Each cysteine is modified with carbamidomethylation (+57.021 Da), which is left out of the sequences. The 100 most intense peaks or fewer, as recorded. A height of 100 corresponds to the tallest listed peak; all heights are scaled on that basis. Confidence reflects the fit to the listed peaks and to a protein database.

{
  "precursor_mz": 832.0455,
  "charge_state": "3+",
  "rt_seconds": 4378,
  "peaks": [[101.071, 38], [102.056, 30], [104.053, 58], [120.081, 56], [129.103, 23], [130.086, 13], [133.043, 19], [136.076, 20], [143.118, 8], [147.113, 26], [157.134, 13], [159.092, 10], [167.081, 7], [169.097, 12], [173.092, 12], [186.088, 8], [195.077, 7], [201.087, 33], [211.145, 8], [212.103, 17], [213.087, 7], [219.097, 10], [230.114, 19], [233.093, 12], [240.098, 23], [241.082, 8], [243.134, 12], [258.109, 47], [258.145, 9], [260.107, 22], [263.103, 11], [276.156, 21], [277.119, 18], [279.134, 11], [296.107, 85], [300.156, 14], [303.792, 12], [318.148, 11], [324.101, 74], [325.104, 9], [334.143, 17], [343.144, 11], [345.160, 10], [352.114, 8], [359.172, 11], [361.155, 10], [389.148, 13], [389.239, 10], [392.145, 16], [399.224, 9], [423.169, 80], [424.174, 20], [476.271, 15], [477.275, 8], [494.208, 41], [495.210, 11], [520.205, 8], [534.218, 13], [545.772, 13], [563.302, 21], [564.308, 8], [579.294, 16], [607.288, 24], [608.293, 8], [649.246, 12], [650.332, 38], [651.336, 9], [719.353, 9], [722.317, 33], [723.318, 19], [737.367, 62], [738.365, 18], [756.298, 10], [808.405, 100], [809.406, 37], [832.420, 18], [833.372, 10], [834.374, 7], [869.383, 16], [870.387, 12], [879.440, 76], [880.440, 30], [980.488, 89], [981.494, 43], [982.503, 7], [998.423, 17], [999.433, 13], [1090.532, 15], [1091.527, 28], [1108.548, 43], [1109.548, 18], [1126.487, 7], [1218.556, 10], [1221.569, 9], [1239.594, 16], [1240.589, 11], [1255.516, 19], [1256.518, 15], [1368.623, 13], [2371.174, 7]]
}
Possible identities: {"CYVALDFEQEMQTAASSSSLEK": 0.99}
PTMs: only the fixed ones
Mass error: +4.3 ppm
Backbone bonds with an ion: 20 of 21
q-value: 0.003
Labelled peaks: 101.07 imm(Q); 102.06 imm(E); 104.05 imm(M); 120.08 imm(F); 129.10 y1-H2O; 130.09 y1-NH3; 133.04 a1; 136.08 imm(Y); 147.11 y1; 173.09 TA internal; 212.10 QT-H2O internal; 230.11 QT internal; 240.10 EQ-H2O internal; 243.13 LE internal; 258.11 EQ internal; 258.15 y2-H2O; 260.11 MQ internal; 263.10 DF internal; 276.16 y2; 277.12 FE internal; 296.11 a2; 300.16 ALD internal; 324.10 b2; 325.10 b2 M+1; 343.14 MQT-H2O internal; 361.16 MQT internal; 389.15 QEM internal; 389.24 y3; 392.15 DFE internal; 399.22 VALD internal; 423.17 b3; 424.17 b3 M+1; 476.27 y4; 477.28 y4 M+1; 494.21 b4; 495.21 b4 M+1; 520.21 DFEQ internal; 534.22 FEQE internal; 545.77 y11-H2O 2+; 563.30 y5; 564.31 y5 M+1; 579.29 a5; 607.29 b5; 608.29 b5 M+1; 650.33 y6; 651.34 y6 M+1; 719.35 y7-H2O; 722.32 b6; 723.32 b6 M+1; 737.37 y7; 738.37 y7 M+1; 808.41 y8; 809.41 y8 M+1; 869.38 b7; 870.39 b7 M+1; 879.44 y9; 880.44 y9 M+1; 980.49 y10; 981.49 y10 M+1; 982.50 y10 M+2; 998.42 b8; 999.43 b8 M+1; 1090.53 y11-H2O; 1091.53 y11-NH3; 1108.55 y11; 1109.55 y11 M+1; 1126.49 b9; 1221.57 y12-H2O; 1239.59 y12; 1240.59 y12 M+1; 1368.62 y13

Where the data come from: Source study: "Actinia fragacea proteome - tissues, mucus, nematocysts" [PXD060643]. The biological material was derived from Actinia fragacea. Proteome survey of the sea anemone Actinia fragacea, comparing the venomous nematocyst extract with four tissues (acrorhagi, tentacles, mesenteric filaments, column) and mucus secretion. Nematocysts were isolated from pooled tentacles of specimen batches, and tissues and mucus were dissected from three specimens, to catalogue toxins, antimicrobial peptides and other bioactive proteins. The sample: extract: SDT buffer protein extract, trypsin digest. Proteins were proteolysed with trypsin. The fragmentation method was HCD, and the measurements were made on Q Exactive HF.